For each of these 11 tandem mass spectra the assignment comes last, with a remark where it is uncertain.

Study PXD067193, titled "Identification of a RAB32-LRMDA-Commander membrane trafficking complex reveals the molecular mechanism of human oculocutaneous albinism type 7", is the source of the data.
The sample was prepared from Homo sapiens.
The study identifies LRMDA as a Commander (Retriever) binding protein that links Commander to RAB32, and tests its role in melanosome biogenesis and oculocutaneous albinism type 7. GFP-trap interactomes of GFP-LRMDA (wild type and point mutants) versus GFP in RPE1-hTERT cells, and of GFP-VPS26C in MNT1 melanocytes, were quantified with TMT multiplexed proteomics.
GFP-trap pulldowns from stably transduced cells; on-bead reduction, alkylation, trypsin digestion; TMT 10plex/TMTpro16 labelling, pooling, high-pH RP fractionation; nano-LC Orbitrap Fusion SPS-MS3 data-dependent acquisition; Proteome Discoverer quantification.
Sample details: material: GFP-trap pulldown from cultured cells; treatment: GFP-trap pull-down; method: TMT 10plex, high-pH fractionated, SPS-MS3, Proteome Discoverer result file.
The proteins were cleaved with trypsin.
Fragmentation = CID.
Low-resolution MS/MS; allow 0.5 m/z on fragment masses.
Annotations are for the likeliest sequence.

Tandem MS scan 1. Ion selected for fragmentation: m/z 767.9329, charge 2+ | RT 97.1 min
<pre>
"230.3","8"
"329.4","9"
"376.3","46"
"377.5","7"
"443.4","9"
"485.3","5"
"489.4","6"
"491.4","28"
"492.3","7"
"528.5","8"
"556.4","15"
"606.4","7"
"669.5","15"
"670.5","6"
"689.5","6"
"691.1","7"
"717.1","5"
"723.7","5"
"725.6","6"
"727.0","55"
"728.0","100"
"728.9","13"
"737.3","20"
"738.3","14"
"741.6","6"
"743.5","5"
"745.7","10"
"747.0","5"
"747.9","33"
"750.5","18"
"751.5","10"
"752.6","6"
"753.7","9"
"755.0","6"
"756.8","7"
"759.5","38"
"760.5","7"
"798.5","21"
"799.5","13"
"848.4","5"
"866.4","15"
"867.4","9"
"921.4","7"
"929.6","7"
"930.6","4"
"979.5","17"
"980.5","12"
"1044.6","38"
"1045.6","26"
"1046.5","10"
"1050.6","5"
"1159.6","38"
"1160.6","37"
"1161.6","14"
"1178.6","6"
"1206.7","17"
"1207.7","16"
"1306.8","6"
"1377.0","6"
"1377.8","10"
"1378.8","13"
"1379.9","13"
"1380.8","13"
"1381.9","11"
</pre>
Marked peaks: b1 (329.4); y1 (376.3); y1 iso1 (377.5); b2 (443.4); y2 (491.4); y2 iso1 (492.3); a3 (528.5); b3 (556.4); y3 (606.4); b4 (669.5); b4 iso1 (670.5); y4 (737.3); b5 (798.5); b5 iso1 (799.5); y5-H2O (848.4); y5 (866.4); y5 iso1 (867.4); b6 (929.6); b6 iso1 (930.6); y6 (979.5); y6 iso1 (980.5); b7 (1044.6); b7 iso1 (1045.6); b8 (1159.6); y8 (1206.7); y8 iso1 (1207.7)
Hits:
  [TMT6plex]-VNLLEMDDK[TMT6plex]	high
Organism: Homo sapiens | Order taken from the database: none

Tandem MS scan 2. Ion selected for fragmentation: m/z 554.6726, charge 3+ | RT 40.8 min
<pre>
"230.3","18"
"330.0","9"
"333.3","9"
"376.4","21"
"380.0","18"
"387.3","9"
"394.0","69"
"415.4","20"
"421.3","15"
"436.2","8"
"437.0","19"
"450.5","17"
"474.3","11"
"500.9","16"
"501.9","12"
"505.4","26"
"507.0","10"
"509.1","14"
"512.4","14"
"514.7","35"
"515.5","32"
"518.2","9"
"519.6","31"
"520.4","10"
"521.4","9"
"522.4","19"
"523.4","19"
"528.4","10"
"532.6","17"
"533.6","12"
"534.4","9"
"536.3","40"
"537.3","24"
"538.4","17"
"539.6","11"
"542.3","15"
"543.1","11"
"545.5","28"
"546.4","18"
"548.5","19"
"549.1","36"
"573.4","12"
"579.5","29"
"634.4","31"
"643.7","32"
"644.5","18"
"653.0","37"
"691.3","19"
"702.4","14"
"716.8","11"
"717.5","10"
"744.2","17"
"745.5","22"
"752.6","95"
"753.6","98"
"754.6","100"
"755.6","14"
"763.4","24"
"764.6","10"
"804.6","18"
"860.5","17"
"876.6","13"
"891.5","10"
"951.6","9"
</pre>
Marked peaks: b2++ (330.0); y1 (376.4); b3++ (394.0); b4++ (450.5); y2 (505.4); b5++ (514.7); parent-H2O+++ (549.1); b6++ (579.5); y3 (634.4); b7++ (643.7); y4 (763.4); y4 iso1 (764.6); y5 (876.6)
Hits:
  [TMT6plex]-K[TMT6plex]AQIEEEK[TMT6plex]	high
Organism: Homo sapiens | Order taken from the database: K1-A2

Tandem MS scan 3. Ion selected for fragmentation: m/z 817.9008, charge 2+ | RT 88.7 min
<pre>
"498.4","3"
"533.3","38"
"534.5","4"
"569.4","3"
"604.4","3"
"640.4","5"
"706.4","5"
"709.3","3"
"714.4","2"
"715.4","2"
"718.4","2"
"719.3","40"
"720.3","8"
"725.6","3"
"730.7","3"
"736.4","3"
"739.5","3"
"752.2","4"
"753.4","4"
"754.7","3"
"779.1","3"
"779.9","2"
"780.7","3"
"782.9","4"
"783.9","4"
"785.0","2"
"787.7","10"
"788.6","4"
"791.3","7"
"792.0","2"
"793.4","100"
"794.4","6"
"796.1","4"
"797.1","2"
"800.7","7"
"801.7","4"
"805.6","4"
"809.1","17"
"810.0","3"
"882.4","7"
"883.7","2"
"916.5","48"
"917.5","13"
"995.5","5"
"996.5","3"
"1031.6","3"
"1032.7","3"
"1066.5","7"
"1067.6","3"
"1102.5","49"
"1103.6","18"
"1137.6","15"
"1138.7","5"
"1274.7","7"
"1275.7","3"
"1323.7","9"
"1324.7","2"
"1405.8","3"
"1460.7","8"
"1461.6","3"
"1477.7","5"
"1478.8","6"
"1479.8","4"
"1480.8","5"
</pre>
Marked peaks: y3 (498.4); b3 (533.3); b3 iso1 (534.5); y4 (569.4); b4 (604.4); y5 (640.4); b5 (719.3); b5 iso1 (720.3); y6-NH3 (736.4); y6 (753.4); parent-H2O++ (809.1); b6 (882.4); y7 (916.5); y7 iso1 (917.5); b7 (995.5); b7 iso1 (996.5); y8 (1031.6); y8 iso1 (1032.7); b8 (1066.5); b8 iso1 (1067.6); y9 (1102.5); y9 iso1 (1103.6); b9 (1137.6); b9 iso1 (1138.7); y11 (1274.7); y11 iso1 (1275.7); b10 (1323.7); b10 iso1 (1324.7); b11 (1460.7); b11 iso1 (1461.6)
Hits:
  [TMT6plex]-MGDADYLAAWHR	high
Organism: Homo sapiens | Order taken from the database: G2-D3

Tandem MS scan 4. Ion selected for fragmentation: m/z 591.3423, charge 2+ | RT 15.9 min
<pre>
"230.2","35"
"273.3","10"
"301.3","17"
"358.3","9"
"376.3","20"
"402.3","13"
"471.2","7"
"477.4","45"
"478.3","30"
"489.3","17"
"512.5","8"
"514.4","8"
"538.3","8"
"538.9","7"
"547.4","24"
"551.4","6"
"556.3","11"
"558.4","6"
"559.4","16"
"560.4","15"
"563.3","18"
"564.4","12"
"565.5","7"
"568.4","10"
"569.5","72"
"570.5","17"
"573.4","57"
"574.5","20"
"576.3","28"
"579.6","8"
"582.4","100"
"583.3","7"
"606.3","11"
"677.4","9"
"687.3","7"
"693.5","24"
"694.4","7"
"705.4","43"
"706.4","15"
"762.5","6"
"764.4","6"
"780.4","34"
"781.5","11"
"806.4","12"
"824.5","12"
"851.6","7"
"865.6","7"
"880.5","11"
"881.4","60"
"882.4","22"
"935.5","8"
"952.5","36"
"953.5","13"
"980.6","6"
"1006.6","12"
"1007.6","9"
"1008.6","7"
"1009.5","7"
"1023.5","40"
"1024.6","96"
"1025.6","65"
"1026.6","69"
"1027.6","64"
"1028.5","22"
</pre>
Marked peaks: a1 (273.3); b1 (301.3); y1-H2O (358.3); y1 (376.3); b2 (402.3); b3-H2O (471.2); y2 (477.4); b3 (489.3); b4-H2O (558.4); b4 (576.3); parent-H2O++ (582.4); y3 (606.3); a5 (677.4); b5-H2O (687.3); y4 (693.5); y4 iso1 (694.4); b5 (705.4); b5 iso1 (706.4); y5-H2O (762.5); y5 (780.4); y5 iso1 (781.5); b6 (806.4); y6 (881.4); y6 iso1 (882.4)
Hits:
  [TMT6plex]-ATSSETK[TMT6plex]	high
Organism: Homo sapiens | Order taken from the database: none

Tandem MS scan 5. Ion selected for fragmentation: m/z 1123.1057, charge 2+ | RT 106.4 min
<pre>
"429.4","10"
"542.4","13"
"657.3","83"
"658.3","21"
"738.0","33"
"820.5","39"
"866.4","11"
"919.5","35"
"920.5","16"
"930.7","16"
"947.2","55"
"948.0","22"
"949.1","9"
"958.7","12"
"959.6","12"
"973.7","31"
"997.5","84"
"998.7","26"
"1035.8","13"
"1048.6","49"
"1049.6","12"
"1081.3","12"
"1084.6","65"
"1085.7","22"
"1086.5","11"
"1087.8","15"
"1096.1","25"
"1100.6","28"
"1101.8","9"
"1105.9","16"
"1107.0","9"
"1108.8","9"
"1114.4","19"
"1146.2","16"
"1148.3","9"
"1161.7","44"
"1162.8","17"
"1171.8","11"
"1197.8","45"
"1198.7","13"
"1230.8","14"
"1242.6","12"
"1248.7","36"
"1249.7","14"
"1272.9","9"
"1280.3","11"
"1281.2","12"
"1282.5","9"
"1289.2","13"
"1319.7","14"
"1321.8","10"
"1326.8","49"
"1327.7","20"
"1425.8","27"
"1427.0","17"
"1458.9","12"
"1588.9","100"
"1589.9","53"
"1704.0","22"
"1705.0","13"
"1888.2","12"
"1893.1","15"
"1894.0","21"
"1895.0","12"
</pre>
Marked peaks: b2 (429.4); b3 (542.4); b4 (657.3); b4 iso1 (658.3); b5 (820.5); b6 (919.5); b6 iso1 (920.5); y9 (997.5); y9 iso1 (998.7); b7 (1048.6); b7 iso1 (1049.6); y10 (1084.6); y10 iso1 (1085.7); parent-H2O++ (1114.4); b8 (1161.7); b8 iso1 (1162.8); y11 (1197.8); y11 iso1 (1198.7); b9-H2O (1230.8); b9 (1248.7); b9 iso1 (1249.7); y12 (1326.8); y12 iso1 (1327.7); y13 (1425.8); y13 iso1 (1427.0); b11 (1458.9); y14 (1588.9); y14 iso1 (1589.9); y15 (1704.0); y15 iso1 (1705.0); y17 (1888.2)
Hits:
  [TMT6plex]-QALDYVELSPLTQASPQR	high
Organism: Homo sapiens | Order taken from the database: P10-L11, T12-R18

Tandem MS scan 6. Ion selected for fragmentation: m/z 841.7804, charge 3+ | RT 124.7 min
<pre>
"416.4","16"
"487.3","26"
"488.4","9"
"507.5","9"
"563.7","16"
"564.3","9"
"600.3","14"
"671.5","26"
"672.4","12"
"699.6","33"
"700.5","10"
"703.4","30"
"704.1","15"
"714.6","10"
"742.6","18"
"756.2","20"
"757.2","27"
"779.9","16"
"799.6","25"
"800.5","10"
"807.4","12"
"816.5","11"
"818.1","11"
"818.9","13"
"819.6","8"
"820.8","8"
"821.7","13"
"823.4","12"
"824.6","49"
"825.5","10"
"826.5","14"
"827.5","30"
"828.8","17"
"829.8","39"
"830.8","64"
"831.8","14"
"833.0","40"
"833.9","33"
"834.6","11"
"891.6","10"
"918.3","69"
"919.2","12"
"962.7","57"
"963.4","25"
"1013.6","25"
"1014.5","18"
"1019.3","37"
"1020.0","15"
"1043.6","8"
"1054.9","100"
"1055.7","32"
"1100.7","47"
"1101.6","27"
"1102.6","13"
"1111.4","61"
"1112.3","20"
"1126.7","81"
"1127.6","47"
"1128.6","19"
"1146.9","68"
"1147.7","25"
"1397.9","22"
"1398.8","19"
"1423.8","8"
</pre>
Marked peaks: y4 or b2 (416.4); y5 (487.3); y5 iso1 (488.4); y6 (600.3); y7 (671.5); y7 iso1 (672.4); y15++ (699.6); b13-H2O++ (703.4); y8 (742.6); y16++ (756.2); y17++ (820.8); y9-NH3 (826.5); b7 (827.5); b17++ (891.6); b18-H2O++ (918.3); b19++ (962.7); b9 (1013.6); b9 iso1 (1014.5); b20++ (1019.3); y11 (1043.6); y23++ or b21++ (1054.9); y12 (1100.7); y12 iso1 (1101.6); b22++ (1111.4); b10 (1126.7); b10 iso1 (1127.6); b23++ (1146.9); y15 (1397.9); y15 iso1 (1398.8); b13 (1423.8)
Hits:
  [TMT6plex]-ADGGPEAGELPSIGEATAALALAGR	high
Organism: Homo sapiens | Order taken from the database: A1-A7, P11-I13, E15-T17, A21-L22, G24-R25

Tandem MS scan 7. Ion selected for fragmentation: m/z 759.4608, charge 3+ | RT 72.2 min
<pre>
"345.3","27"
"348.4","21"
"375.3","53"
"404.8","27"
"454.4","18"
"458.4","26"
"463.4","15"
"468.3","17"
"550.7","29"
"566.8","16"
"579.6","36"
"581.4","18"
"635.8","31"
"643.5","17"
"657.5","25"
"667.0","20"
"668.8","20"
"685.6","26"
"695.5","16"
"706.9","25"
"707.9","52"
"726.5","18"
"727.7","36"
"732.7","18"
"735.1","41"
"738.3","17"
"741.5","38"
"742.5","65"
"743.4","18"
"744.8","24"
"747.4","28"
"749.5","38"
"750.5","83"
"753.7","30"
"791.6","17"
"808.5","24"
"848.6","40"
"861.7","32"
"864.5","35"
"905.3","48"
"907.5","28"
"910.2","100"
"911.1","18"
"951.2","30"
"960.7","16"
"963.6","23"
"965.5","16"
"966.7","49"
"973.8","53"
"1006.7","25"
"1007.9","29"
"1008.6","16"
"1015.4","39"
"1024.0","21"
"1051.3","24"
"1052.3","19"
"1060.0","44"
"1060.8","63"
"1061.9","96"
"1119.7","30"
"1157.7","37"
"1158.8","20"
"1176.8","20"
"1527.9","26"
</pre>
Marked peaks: y2 (463.4); b7++ (579.6); b8++ (657.5); b9++ (706.9); b10-H2O++ (726.5); y5 (750.5); parent-H2O+++ (753.7); y7 (864.5); b14++ (907.5); b15++ (951.2); y8 (963.6); y9 (1119.7); b7 (1157.7); b7 iso1 (1158.8)
Hits:
  [TMT6plex]-LPK[TMT6plex]GVGFRVGGETGSK[TMT6plex]	fairly high
Organism: Homo sapiens | Order taken from the database: L1-F7, E12-G14

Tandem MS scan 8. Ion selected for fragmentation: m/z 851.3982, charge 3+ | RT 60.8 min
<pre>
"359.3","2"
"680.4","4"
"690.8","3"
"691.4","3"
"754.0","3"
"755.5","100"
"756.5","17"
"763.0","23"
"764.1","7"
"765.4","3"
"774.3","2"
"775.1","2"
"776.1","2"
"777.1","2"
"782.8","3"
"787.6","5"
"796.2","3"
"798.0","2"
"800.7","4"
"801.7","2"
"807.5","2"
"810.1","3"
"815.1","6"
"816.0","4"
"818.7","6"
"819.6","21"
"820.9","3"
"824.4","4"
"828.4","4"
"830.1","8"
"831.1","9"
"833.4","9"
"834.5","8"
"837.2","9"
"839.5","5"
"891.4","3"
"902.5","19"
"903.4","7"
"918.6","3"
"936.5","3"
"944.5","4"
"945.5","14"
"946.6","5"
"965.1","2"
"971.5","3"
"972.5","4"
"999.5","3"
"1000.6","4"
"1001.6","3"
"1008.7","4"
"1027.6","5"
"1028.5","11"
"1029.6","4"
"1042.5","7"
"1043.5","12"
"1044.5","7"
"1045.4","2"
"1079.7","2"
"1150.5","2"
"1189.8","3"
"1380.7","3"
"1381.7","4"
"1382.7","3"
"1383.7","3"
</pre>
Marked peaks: none made
Hits: no reliable match

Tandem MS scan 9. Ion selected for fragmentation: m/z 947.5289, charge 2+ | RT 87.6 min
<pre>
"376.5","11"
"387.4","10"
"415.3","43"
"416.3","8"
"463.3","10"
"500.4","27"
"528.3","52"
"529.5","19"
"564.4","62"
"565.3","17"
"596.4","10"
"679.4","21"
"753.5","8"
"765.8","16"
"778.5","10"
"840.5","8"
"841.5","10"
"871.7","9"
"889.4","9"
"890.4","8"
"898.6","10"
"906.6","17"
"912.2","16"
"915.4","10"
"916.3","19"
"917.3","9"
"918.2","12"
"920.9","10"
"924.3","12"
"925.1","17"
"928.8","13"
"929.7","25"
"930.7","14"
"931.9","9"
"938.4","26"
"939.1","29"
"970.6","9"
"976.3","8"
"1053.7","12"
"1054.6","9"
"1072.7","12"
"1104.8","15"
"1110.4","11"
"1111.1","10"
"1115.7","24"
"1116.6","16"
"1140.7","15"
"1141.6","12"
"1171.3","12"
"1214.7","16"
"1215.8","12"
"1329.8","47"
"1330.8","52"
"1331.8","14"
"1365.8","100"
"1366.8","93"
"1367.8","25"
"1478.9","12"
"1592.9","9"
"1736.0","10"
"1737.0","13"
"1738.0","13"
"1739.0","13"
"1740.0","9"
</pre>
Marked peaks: none made
Hits: unknown

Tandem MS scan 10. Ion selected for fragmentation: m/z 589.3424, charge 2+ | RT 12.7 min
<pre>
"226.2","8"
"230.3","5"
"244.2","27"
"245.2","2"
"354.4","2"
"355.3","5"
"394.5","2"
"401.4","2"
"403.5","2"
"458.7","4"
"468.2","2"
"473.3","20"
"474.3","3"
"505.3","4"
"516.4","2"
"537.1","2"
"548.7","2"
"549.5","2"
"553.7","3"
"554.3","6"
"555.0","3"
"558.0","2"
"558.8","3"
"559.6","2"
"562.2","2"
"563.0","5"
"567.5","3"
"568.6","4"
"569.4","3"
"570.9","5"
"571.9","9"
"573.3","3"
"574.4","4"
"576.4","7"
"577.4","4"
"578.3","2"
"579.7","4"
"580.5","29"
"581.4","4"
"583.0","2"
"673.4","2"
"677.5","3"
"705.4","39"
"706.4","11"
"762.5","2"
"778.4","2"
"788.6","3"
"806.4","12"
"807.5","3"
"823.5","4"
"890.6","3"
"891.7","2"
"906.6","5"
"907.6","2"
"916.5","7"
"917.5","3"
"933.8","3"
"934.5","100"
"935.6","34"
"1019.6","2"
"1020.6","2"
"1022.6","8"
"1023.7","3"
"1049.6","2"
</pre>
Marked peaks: none made
Hits: none found

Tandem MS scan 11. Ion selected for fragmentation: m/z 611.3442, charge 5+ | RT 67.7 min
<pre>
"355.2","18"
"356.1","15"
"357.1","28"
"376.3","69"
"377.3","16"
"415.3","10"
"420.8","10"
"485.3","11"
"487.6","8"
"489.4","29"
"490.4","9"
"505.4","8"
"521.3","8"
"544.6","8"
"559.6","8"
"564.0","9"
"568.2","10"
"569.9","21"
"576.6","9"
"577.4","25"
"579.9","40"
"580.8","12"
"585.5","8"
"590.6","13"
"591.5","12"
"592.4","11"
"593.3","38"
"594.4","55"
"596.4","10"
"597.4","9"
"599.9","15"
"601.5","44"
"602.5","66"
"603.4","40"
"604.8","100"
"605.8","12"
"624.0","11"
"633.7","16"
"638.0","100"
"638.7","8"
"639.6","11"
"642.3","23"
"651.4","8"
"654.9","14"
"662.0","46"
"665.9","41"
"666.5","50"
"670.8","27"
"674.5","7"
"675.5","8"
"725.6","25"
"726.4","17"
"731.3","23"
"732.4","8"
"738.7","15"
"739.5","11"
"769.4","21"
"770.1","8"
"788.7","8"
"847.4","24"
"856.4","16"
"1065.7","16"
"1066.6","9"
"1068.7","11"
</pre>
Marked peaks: none made
Hits: no peptide assigned